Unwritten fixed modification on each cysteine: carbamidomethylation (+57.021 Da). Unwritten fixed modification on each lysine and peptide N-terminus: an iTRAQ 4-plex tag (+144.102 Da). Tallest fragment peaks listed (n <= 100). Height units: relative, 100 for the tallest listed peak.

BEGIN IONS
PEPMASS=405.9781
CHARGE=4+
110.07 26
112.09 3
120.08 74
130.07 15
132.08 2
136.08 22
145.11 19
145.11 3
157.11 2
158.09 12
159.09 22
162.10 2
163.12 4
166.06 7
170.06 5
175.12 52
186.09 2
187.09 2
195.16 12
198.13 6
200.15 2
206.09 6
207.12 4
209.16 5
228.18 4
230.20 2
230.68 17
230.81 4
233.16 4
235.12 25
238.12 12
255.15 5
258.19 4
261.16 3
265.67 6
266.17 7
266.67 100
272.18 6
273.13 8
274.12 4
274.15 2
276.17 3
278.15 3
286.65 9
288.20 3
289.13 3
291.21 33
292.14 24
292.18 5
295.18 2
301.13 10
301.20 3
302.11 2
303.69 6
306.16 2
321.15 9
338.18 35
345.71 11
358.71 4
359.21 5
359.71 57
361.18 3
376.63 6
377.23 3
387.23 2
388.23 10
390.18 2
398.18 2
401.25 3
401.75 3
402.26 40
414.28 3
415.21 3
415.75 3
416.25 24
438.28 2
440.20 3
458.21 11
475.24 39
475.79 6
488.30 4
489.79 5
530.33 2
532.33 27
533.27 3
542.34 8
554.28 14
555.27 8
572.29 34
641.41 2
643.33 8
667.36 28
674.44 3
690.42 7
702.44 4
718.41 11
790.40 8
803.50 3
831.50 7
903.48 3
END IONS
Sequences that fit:
- KDWLFAPHYR [99%]
Modified residues: only the fixed ones; Chemical formula: C73[13C]6H113N19[15N]2O16; Theoretical neutral mass: 1619.8816 Da; Error: +1.0 ppm; Intensity explained: 65%; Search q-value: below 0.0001; Protein's organism: Mus musculus; Measured neutral mass: 1619.883 Da; Order taken from the database: none
What each peak is:
266.67 b2++
120.08 Imm-F
359.71 b3++
175.12 y1
475.24 y3
338.18 y2
572.29 y4
532.33 b2
110.07 Imm-H
235.12 PH internal
416.25 b4++
159.09 Imm-W
136.08 Imm-Y
145.11 tag ion
238.12 y3++
158.09 y1-NH3
718.41 b3
458.21 y3-NH3
301.13 HY internal
321.15 y2-NH3
286.65 y4++
273.13 HY-CO internal
790.40 y6
555.27 y4-NH3
643.33 y5
831.50 b4
690.42 a3
489.79 b5++
209.16 b1++
207.12 PH-CO internal
274.12 DW-CO internal
233.16 LF-CO internal
112.09 Imm-R-NH3
261.16 LF internal
903.48 y7
803.50 a4
157.11 y1-H2O
306.16 APH internal
398.18 PHY internal
302.11 DW internal

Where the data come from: Taxonomy: Mus musculus. Experimental condition: material: sperm; itraq mix: Cmtm4 knockout and wild type. Enzyme: trypsin. Spectra from Q Exactive.